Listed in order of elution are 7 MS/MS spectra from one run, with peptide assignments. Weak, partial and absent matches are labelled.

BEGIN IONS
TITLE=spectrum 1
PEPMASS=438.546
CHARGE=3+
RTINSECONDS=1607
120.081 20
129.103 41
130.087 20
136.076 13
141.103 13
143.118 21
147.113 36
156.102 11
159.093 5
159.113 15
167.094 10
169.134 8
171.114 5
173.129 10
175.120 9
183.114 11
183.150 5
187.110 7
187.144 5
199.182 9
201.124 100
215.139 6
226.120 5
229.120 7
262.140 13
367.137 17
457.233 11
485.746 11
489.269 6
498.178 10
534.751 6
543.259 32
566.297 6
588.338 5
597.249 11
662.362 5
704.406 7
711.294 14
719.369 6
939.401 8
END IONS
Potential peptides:
1) DIDGH(cam)MVNLDK (likely)
Peak assignments: y1-H2O 129.103 | y1-NH3 130.087 | y1 147.113 | a2 201.124 | b2 229.120 | y2 262.140 | DGH(cam) internal 367.137 | y7^2 457.233 | y8^2 485.746 | y4 489.269 | DGH(cam)M internal 498.178 | y9-NH3^2 534.751 | y9^2 543.259 | y5 588.338 | y6 719.369 | b8 939.401

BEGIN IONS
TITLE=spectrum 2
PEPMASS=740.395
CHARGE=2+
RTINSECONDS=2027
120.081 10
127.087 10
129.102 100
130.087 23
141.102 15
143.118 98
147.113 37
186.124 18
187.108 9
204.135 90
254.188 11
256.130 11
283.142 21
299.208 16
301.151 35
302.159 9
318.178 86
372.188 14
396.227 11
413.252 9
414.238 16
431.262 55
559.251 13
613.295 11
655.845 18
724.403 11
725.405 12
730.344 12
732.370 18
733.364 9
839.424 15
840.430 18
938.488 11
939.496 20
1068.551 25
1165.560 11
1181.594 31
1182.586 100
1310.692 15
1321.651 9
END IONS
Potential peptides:
1) (cam)-IKNEVDSTLTFR (long shot)
2) IK(cam)NEVDSTLTFR (long shot)
These differ only in where the modification sits.
Peak assignments, assuming the first: imm(F) 120.081 | a1 143.118 | b2 299.208 | b3-NH3 396.227 | b3 413.252 | y6 724.403 | y7 839.424 | y8 938.488 | y10 1181.594

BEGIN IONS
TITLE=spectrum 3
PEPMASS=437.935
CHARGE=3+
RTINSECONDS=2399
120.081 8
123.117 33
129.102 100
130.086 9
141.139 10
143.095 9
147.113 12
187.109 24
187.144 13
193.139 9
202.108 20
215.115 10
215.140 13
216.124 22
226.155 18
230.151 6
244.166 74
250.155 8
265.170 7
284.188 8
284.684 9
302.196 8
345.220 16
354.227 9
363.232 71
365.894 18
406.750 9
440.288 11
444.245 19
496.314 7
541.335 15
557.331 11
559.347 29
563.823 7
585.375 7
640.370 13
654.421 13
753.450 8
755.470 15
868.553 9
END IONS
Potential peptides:
1) TKDVLTIT(-h2o)LTPK (long shot)
2) TKDVLT(-h2o)ITLTPK (long shot)
3) TKDVLTITLT(-h2o)PK (long shot)
These differ only in where the modification sits.
Peak assignments, assuming the first: y1-H2O 129.102 | y1-NH3 130.086 | y1 147.113 | y2-H2O 226.155 | b2 230.151 | y2 244.166 | y4-H2O 440.288 | b4 444.245 | y5 541.335 | b5 557.331 | b6-H2O 640.370 | y6 654.421 | b7-H2O 753.450 | y7 755.470 | y8 868.553

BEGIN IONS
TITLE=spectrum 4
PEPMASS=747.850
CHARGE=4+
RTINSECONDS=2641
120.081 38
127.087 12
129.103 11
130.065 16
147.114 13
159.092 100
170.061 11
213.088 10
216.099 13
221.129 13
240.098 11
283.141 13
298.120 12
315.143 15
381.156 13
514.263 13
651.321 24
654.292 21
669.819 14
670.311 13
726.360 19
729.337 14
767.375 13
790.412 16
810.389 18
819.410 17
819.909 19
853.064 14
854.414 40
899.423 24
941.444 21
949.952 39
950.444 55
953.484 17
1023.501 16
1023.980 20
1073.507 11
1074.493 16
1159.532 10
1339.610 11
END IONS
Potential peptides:
1) GPQVYTM(diox)APPKEEMTQSQVSITC(cam)M(ox)VK (long shot)
2) GPQVYTMAPPKEEM(diox)TQSQVSITC(cam)M(ox)VK (long shot)
These differ only in where the modification sits.
Peak assignments, assuming the first: a2 127.087 | y1-H2O 129.103 | y1 147.114 | b3 283.141 | y5 654.292 | y6 767.375 | y7-CH4SO 790.412 | y7 854.414 | y8 953.484 | b10 1074.493 | b21-NH3^2 1159.532

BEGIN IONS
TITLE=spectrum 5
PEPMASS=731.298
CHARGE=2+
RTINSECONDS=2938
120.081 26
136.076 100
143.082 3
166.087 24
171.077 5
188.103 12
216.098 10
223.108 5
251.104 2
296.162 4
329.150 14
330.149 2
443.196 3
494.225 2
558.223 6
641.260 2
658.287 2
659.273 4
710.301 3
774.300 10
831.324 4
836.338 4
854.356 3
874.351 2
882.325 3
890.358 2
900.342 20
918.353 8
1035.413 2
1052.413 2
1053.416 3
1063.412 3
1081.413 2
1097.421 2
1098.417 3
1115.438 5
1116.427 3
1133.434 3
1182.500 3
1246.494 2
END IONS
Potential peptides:
1) NTPPTM(ox)DTDGSYF (likely)
Peak assignments: imm(F) 120.081 | imm(Y) 136.076 | y1 166.087 | a2 188.103 | b2 216.098 | SY-CO internal 223.108 | SY internal 251.104 | TPP internal 296.162 | y2 329.150 | PPTM(ox) internal 443.196 | b5-NH3 494.225 | PPTM(ox)D internal 558.223 | b6-NH3 641.260 | b6 658.287 | PPTM(ox)DT internal 659.273 | b11-H2O 1115.438 | b11-NH3 1116.427 | b11 1133.434 | y11-CH4SO 1182.500 | y11 1246.494

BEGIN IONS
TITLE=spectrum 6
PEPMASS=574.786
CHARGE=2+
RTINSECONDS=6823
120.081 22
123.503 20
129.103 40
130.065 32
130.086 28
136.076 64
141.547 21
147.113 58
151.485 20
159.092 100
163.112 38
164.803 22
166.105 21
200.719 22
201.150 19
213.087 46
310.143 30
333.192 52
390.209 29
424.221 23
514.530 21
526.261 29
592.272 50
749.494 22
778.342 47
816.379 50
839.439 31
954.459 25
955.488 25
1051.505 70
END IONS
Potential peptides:
1) PPDIYTEWK (near certain)
Modified residues: none | Elemental formula: C55H77N11O16 | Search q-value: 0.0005
Peak assignments: y1-H2O 129.103 | y1-NH3 130.086 | imm(Y) 136.076 | y1 147.113 | imm(W) 159.092 | PD internal 213.087 | b3 310.143 | y2 333.192 | y8^2 526.261 | b7 816.379 | y6 839.439 | y7 954.459 | y8 1051.505

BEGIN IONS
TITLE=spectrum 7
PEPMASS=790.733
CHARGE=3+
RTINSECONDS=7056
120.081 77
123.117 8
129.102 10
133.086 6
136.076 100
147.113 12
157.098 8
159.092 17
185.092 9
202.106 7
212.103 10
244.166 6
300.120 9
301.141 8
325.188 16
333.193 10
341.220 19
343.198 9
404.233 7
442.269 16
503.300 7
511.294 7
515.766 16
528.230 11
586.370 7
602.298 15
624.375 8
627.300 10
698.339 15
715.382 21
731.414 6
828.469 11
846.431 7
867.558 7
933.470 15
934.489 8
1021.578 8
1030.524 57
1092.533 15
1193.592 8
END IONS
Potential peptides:
1) (cam)-ATLVC(cam)LISDFYPSDVEVAWK (likely)
Peak assignments: imm(F) 120.081 | y1-H2O 129.102 | imm(Y) 136.076 | y1 147.113 | PS-CO internal 157.098 | imm(W) 159.092 | PS internal 185.092 | b2-H2O 212.103 | PSD internal 300.120 | b3-H2O 325.188 | y2 333.193 | b3 343.198 | y3 404.233 | b4 442.269 | y4 503.300 | y9^2 515.766 | PSDVE internal 528.230 | b5 602.298 | PSDVEV internal 627.300 | b6 715.382 | y6 731.414 | b7 828.469 | y7 846.431 | y8 933.470 | b9 1030.524 | y10 1193.592

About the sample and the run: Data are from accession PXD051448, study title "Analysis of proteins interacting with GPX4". Species: Homo sapiens. Cells lysed in NP40 buffer with protease/phosphatase inhibitors; 250 µg lysate incubated with anti-Flag magnetic beads, washed, bound proteins resolved by SDS-PAGE; LC-MS/MS on LTQ Orbitrap. The sample: strain: A375; material: cell lysate; genotype: empty vector; extract: anti-Flag immunoprecipitation. Proteolysis: trypsin. The fragmentation method was HCD, and the measurements were made on LTQ Orbitrap.